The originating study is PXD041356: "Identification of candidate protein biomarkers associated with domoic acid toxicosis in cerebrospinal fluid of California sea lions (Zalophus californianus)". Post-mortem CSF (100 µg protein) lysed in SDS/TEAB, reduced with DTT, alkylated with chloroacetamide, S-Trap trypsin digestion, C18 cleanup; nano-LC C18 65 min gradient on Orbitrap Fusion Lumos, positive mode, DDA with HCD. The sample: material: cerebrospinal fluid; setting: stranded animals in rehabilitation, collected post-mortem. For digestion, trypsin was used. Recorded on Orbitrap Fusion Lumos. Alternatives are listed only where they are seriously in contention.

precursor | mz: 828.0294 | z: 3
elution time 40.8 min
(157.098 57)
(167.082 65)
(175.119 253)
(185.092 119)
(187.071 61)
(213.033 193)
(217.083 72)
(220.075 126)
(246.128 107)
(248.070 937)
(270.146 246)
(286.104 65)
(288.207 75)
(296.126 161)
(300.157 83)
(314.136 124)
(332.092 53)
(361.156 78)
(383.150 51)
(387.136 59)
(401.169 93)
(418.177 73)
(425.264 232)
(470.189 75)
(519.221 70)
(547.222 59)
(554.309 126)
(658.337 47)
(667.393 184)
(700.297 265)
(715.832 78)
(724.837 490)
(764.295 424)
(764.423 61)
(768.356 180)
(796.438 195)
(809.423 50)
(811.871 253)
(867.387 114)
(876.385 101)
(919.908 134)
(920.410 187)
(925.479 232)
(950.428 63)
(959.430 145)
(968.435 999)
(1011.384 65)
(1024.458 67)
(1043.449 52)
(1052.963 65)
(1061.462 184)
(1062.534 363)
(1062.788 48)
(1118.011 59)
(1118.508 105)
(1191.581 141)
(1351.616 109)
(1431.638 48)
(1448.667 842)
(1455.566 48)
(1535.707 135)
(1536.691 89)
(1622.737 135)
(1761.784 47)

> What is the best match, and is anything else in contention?
1. SC(cam)IGEPSESSPC(cam)EHEELEHLR (very strong, 99%)

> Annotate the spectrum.
  175.12 y1
  288.21 y2
  425.26 y3
  554.31 y4
  667.39 y5
  796.44 y6
  925.48 y7
  1062.53 y8
  1191.58 y9
  1351.62 y10
  1448.67 y11
  724.84 y11^2
  1535.71 y12
  768.36 y12^2
  1622.74 y13
  811.87 y13^2
  876.39 y14^2
  919.91 y15^2
  968.44 y16^2
  1061.46 y18^2
  1118.01 y19^2
  248.07 b2
  361.16 b3
  418.18 b4
  547.22 b5
  1431.64 y11-NH3
  715.83 y11-H2O^2
  867.39 y14-H2O^2
  959.43 y16-H2O^2
  1052.96 y18-NH3^2
  220.08 a2
  157.10 PS-CO internal
  167.08 PS-H2O internal
  185.09 PS internal
  187.07 GE internal
  217.08 SE internal
  296.13 EPS-H2O internal
  300.16 IGE internal
  314.14 EPS internal
  387.14 PC(cam)E internal
  401.17 PSES internal
  920.41 y15^2 M+1
  1118.51 y19^2 M+1

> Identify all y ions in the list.
y1, y2, y3, y4, y5, y6, y7, y8, y9, y10, y11, y12, y13, y14, y15, y16, y18 and y19.